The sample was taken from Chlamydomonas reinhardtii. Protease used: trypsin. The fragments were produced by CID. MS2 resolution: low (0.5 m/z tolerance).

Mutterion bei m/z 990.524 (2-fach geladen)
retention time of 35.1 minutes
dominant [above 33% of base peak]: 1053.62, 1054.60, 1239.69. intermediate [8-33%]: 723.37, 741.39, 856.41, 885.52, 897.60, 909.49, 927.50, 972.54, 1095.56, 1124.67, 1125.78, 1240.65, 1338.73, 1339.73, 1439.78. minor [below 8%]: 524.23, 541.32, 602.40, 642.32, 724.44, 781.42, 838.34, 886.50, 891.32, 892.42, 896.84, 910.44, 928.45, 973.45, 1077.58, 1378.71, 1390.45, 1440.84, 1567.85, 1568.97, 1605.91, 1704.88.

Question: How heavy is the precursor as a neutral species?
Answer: First m/z − 1.00728, then × 2: 1979.033 Da.

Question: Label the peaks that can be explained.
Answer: y5 at 602.40 | y8 at 885.52 | y10 at 1053.62 | y11 at 1124.67 | y12 at 1239.69 | y13 at 1338.73 | y14 at 1439.78 | y15 at 1567.85 | b6 at 541.32 | b7 at 642.32 | b8 at 741.39 | b9 at 856.41 | b10 at 927.50 | b12 at 1095.56 | b15 at 1378.71 | b17 at 1605.91 | b18 at 1704.88 | b6-17 at 524.23 | b8-18 at 723.37 | b9-18 at 838.34 | b10-18 at 909.49 | b12-18 at 1077.58 | y8 iso1 at 886.50 | b10 iso1 at 928.45 | y10 iso1 at 1054.60 | y11 iso1 at 1125.78 | y12 iso1 at 1240.65 | y13 iso1 at 1339.73 | y14 iso1 at 1440.84 | y15 iso1 at 1568.97

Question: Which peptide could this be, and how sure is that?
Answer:
1. AQAAAQTVDAPAPSVQVVEK (99%)

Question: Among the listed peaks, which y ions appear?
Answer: y5, y8, y10, y11, y12, y13, y14 and y15.

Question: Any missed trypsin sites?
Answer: Missed cleavages: none.